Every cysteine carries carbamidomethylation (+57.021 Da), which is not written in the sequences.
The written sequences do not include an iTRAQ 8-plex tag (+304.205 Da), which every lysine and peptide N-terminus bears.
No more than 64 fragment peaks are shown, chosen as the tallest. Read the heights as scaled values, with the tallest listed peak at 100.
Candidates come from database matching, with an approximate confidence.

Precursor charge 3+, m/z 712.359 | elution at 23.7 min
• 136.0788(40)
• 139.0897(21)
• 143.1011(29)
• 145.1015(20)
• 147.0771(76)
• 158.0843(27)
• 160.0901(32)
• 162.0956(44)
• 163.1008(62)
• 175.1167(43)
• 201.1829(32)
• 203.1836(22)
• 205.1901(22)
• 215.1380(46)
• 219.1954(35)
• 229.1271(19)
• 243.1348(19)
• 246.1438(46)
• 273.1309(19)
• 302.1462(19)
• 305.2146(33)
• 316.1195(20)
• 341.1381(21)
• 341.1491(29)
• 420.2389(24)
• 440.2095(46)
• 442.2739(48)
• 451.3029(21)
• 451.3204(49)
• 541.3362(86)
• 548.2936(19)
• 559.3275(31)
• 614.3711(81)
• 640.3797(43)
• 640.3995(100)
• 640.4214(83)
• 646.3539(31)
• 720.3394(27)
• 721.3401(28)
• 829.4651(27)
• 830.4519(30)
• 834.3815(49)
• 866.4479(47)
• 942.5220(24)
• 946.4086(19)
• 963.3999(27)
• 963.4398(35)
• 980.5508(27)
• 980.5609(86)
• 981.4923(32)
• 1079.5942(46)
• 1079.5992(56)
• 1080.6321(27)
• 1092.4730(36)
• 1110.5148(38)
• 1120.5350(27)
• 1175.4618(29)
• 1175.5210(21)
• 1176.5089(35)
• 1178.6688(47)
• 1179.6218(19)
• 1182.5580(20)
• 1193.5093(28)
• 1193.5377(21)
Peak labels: 451.3204 [y1]; 548.2936 [b2]; 614.3711 [y2]; 720.3394 [b4]; 829.4651 [y4]; 834.3815 [b5]; 946.4086 [b6-NH3]; 963.4398 [b6]; 1092.4730 [b7]; 1175.5210 [b8-H2O]; 1193.5093 [b8]
Peptide candidates:
* NEGDNEETLSQYK, probability 0.99
Modifications: only the fixed ones; Chemical formula: C76[13C]14H143N23[15N]2O34; Bond coverage: 9 of 12; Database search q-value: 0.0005; Protein: Small ribosomal subunit protein mS35 mitochondrial conserved domain-containing protein (MRPS35, A0ABI7XJM2); Measured neutral mass: 2134.055 Da; Residues the ladder does not order: N1-E2, G3-D4, S10-Q11

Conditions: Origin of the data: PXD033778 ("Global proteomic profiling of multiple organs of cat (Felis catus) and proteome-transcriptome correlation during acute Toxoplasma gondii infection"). The sample was prepared from Felis catus. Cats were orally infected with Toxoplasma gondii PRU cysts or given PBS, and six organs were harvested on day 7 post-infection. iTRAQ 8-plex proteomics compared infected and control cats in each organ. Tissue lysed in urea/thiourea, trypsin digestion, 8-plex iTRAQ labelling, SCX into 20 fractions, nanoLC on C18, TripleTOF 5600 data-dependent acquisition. Experimental condition: time: 7 days post-infection. Enzyme used for proteolysis: trypsin. Acquisition was done on TripleTOF 5600.